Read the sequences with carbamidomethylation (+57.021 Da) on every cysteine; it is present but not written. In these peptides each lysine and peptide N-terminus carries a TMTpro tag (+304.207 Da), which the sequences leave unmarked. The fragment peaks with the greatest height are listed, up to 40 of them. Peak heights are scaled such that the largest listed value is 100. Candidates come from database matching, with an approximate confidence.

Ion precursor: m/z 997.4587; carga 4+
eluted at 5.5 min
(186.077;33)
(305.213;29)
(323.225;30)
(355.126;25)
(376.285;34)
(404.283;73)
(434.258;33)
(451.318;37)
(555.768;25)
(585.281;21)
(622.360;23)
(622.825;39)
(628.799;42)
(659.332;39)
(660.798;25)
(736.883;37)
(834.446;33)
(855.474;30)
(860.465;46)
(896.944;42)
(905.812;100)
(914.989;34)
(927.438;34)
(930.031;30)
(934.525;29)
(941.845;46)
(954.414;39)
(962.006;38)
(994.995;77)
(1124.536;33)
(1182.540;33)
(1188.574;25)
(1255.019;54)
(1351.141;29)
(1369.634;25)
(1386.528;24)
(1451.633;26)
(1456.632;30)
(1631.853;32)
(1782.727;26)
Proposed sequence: VPTEENEM(+15.99)SSEADMECLNQRPPENPDTDK
Posterior probability: 55%
Not ruled out: VPTEENEMSSEADM(+15.99)ECLNQRPPENPDTDK 5%
Same sequence; the site is what is uncertain.
Observed mass: 3985.806 Da
Assignments, taking the likeliest candidate: [(451.32, "y1"), (736.88, "y10++"), (1124.54, "y16++"), (404.28, "b1"), (860.47, "b5"), (376.29, "a1"), (305.21, "intact tag")]

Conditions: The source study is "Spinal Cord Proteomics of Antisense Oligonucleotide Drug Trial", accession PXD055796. Derived from Homo sapiens. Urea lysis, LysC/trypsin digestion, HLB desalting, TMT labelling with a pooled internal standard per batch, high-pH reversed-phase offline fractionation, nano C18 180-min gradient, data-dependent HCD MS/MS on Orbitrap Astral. Recorded for this sample: run type: fraction series; material: spinal cord tissue; extract: high-pH reversed-phase peptide fraction; fraction: 25. Proteins were digested with trypsin. The instrument was Orbitrap Astral, and the fragmentation method was HCD.